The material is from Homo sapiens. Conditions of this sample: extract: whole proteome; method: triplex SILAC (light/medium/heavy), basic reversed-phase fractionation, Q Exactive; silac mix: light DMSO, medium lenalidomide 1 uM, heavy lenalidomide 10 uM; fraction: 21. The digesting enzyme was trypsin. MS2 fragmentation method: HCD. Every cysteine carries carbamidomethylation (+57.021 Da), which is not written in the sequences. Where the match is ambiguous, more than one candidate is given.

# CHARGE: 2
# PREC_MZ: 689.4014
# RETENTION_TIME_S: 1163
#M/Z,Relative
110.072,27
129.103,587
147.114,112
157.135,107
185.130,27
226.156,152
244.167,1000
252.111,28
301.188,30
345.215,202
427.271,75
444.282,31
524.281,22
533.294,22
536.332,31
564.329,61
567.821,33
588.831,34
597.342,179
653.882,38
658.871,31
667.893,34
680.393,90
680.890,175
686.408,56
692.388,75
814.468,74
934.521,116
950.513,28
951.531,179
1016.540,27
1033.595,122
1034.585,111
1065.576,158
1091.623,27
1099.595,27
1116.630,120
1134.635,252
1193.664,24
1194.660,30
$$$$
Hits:
- ALKNHQLEVTPK (prob. 99%)
Mods: none; Calculated monoisotopic mass: 1376.7776 Da; Error: +7.7 ppm; Intensity explained: 93%; Cleavages seen: 10 of 11; Taxon: Homo sapiens; Observed mass: 1376.788 Da; Order taken from the database: L7-E8
Annotation:
* 147.114 = y1
* 244.167 = y2
* 345.215 = y3
* 444.282 = y4
* 686.408 = y6
* 814.468 = y7
* 951.531 = y8
* 1065.576 = y9
* 533.294 = y9(2+)
* 1193.664 = y10
* 597.342 = y10(2+)
* 653.882 = y11(2+)
* 185.130 = b2
* 427.271 = b4
* 564.329 = b5
* 692.388 = b6
* 934.521 = b8
* 1033.595 = b9
* 1134.635 = b10
* 567.821 = b10(2+)
* 129.103 = y1-H2O
* 226.156 = y2-H2O
* 524.281 = y9-H2O(2+)
* 588.831 = y10-NH3(2+)
* 1116.630 = b10-H2O
* 157.135 = a2
* 536.332 = a5
* 680.393 = precursor-H2O(2+)
* 680.890 = precursor-NH3(2+)
* 252.111 = internal NH
* 110.072 = H immonium
* 1194.660 = y10 iso1